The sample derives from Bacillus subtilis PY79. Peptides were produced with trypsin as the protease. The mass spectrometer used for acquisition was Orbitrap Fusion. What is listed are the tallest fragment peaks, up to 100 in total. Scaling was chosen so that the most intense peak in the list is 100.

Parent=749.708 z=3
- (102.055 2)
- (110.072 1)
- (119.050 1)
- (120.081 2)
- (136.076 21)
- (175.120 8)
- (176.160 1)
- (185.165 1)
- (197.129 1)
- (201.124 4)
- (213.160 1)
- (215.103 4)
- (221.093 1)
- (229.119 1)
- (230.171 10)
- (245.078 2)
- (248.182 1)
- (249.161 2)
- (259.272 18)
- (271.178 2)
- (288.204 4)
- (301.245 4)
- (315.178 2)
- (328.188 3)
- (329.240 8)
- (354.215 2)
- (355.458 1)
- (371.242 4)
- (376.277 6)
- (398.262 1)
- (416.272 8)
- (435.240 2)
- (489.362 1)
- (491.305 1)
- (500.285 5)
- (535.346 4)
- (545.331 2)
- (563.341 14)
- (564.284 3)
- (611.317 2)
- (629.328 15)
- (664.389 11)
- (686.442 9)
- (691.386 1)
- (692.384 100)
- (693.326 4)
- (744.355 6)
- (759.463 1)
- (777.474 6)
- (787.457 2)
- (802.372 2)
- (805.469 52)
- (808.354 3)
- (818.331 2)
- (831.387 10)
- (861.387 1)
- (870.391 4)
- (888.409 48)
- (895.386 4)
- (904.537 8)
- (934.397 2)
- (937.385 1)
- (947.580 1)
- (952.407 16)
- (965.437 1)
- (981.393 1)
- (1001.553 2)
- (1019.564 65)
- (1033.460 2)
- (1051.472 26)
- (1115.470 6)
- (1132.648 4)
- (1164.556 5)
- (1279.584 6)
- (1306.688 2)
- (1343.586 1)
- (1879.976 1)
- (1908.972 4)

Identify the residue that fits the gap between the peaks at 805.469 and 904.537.
Peak-to-peak difference 99.068; matches valine (V), residue mass 99.068.

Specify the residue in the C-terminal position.
R, that is, arginine.

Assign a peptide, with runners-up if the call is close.
(tmt)-VSFEIVDLYGSDEEM(ox)LR - very high, 99%

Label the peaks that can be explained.
175.120 y1 +R, 288.204 y2 +L, 435.240 y3 +M(ox), 564.284 y4 +E, 693.326 y5 +E, 808.354 y6 +D, 895.386 y7 +S, 952.407 y8 +G, 1115.470 y9 +Y, 1343.586 y11 +DL, 329.240 b1 +(tmt)-V, 416.272 b2 +S, 563.341 b3 +F, 692.384 b4 +E, 805.469 b5 +I, 904.537 b6 +V, 1019.564 b7 +D, 1132.648 b8 +L, 271.178 y2-NH3, 371.242 y3-CH4SO, 500.285 y4-CH4SO, 629.328 y5-CH4SO, 744.355 y6-CH4SO, 831.387 y7-CH4SO, 888.409 y8-CH4SO, 934.397 y8-H2O, 1051.472 y9-CH4SO, 1164.556 y10-CH4SO, 1279.584 y11-CH4SO, 398.262 b2-H2O, 545.331 b3-H2O, 787.457 b5-H2O, 1001.553 b7-H2O, 301.245 a1, 535.346 a3, 664.389 a4, 777.474 a5, 185.165 int. IV-CO, 201.124 int. DL-CO, 213.160 int. IV, 215.103 int. VD, 221.093 int. YG, 229.119 int. DL, 245.078 int. DE, 328.188 int. IVD, 102.055 E immonium, 120.081 F immonium, 136.076 Y immonium, 230.171 cleaved tag

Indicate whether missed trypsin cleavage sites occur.
No, none.

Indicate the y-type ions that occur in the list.
y1, y2, y3, y4, y5, y6, y7, y8, y9 and y11.

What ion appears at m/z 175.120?
What appears at m/z 175.120 is y1, namely the last residue (R), charge 1+.

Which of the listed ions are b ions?
b1, b2, b3, b4, b5, b6, b7 and b8.